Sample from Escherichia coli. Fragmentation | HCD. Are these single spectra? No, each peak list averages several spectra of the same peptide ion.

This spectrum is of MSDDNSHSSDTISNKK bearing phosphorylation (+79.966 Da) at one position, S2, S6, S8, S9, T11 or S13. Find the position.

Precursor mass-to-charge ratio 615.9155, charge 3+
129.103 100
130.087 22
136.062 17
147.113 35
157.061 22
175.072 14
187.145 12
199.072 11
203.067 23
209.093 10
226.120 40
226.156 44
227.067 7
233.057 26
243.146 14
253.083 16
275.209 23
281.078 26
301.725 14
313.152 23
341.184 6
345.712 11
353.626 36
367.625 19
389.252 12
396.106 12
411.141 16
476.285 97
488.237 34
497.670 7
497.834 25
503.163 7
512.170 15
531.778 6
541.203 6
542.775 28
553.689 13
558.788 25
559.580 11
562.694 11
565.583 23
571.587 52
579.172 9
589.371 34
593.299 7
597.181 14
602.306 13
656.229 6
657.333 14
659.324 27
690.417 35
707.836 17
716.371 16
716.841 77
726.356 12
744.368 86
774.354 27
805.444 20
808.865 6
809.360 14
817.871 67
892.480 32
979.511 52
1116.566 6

The peptide is MS[Phospho]DDNSHSSDTISNKK, with the modification on S2. Evidence: y12^2+ at 659.324, y13^2+ at 716.841 and y14^2+ at 774.354. Fits S2. Does not fit S6. There is a fit between y12^2+ at 659.324, y13^2+ at 716.841 and y9 at 979.511 and S2, and none between y12^2+ at 659.324, y13^2+ at 716.841 and y9 at 979.511 and S8. There is a fit between y13^2+ at 716.841, y8 at 892.480 and y9 at 979.511 and S2, and none between y13^2+ at 716.841, y8 at 892.480 and y9 at 979.511 and S9.

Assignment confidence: almost certain
Peak assignments: 147.113 y1, 275.209 y2, 389.252 y3, 476.285 y4, 589.371 y5, 690.417 y6, 345.712 y6^2+, 805.444 y7, 892.480 y8, 979.511 y9, 1116.566 y10, 558.788 y10^2+, 602.306 y11^2+, 659.324 y12^2+, 716.841 y13^2+, 774.354 y14^2+, 129.103 y1-H2O, 130.087 y1-NH3, 593.299 y11-H2O^2+, 707.836 y13-H2O^2+, 808.865 y15-H3PO4^2+